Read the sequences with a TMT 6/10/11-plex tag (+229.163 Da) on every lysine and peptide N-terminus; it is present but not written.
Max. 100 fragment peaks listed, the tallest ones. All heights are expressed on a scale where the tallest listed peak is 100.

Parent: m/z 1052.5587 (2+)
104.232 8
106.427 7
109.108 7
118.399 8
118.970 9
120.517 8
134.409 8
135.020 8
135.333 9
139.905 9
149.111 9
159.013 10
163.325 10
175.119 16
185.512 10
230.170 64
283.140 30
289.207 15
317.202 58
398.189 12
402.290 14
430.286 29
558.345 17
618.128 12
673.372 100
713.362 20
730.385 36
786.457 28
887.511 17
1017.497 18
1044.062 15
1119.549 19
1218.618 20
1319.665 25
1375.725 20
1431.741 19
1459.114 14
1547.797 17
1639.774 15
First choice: SIQDLTVTGTEPGQVSSR [firm, 99%]
PTMs: only the fixed ones; Chemical formula: C85[13C]4H151N24[15N]O33; Calculated monoisotopic mass: 2103.1011 Da; Precursor mass error: +0.8 ppm; Share of listed intensity explained: 62%; Neutral mass: 2103.103 Da; Residues whose order the peaks leave open: V7-T8, G9-E11, P12-S17
Assigned peaks:
y1 175.119
y7 730.385
y10 1017.497
y14 1431.741
b1 317.202
b2 430.286
b3 558.345
b4 673.372
b5 786.457
b6 887.511
y7-NH3 713.362
a1 289.207
a2 402.290
int. PGQ 283.140
tag ion 230.170

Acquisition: Species sampled: Canis lupus familiaris. APEX2 biotin-phenol labelling, SP3 digestion with trypsin, TMT10plex labelling, high-pH fractionation into 6 fractions, nanoLC on Orbitrap Fusion Lumos, data-dependent acquisition. The sample: strain: MDCK-II. The proteins underwent trypsin digestion. Mass spectrometer: Orbitrap Fusion Lumos.